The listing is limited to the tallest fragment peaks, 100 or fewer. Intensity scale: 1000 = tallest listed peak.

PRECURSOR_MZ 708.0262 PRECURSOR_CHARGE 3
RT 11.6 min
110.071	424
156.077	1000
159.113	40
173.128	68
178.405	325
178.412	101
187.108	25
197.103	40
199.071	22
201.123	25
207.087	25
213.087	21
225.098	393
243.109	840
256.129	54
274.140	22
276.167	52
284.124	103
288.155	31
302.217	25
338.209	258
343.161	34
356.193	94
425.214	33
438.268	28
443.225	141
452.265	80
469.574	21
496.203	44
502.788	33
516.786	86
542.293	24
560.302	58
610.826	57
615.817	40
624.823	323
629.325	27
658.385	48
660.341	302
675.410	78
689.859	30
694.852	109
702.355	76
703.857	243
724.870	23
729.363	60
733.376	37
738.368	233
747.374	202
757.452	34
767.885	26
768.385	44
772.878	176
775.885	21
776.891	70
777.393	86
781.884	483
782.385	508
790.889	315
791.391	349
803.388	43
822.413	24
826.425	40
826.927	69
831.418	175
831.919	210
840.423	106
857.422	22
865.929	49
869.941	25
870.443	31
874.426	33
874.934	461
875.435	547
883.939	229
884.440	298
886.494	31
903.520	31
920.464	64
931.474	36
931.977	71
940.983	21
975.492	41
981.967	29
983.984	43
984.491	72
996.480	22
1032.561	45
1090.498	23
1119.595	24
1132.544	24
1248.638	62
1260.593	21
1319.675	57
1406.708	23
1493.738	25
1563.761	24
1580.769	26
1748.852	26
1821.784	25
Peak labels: 110.071 (imm(H)), 156.077 (y1), 159.113 (int(SV-CO)), 173.128 (int(SI-CO)), 187.108 (int(SV)), 201.123 (int(SI)), 225.098 (y2-H2O), 243.109 (y2), 256.129 (int(SSV-H2O)), 274.140 (int(SSV)), 288.155 (int(SIS)), 338.209 (b3++), 356.193 (y3), 425.214 (y4-H2O), 443.225 (y4), 452.265 (b5++), 516.786 (b6++), 542.293 (y5), 560.302 (b7++), 615.817 (b8-H2O++), 624.823 (b8++), 629.325 (y6), 658.385 (b3-NH3), 660.341 (b9++), 675.410 (b3), 694.852 (b10-H2O++), 702.355 (precursor-NH3+++), 703.857 (b10++), 738.368 (b11-H2O++), 747.374 (b11++), 757.452 (b4-NH3), 781.884 (b12-H2O++), 782.385 (b12-H2O++ iso1), 790.889 (b12++), 791.391 (b12++ iso1), 803.388 (y8), 831.418 (b13-H2O++), 831.919 (b13-H2O++ iso1), 840.423 (b13++), 874.426 (y9), 874.934 (b14-H2O++), 875.435 (b14-H2O++ iso1), 883.939 (b14++), 884.440 (b14++ iso1), 886.494 (b5-NH3), 903.520 (b5), 931.474 (b15-H2O++), 931.977 (b15-NH3++), 975.492 (b16-NH3++), 1032.561 (b6), 1090.498 (y11), 1119.595 (b7), 1248.638 (b8), 1319.675 (b9), 1406.708 (b10), 1493.738 (b11), 1580.769 (b12), 1748.852 (b14-H2O)
ID: [+304.2071]-RVDVEESEASSSVSISH
ID confidence: firm
Also possible: -
Mods: a TMTpro tag on the N-terminus; Molecular formula: C81[13C]7H145N23[15N]2O35; Mass error: +2.7 ppm; Matched intensity: 82%; Cleavages seen: 13 of 16; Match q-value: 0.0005; From protein: Lamin-B1 (LMNB1, P20700); Residues: 418-434; Residues whose order the peaks leave open: R1-D3, V4-E5

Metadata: The origin of the sample is Homo sapiens. Proteolysis: trypsin. Spectra were recorded on Orbitrap Fusion Lumos using HCD fragmentation.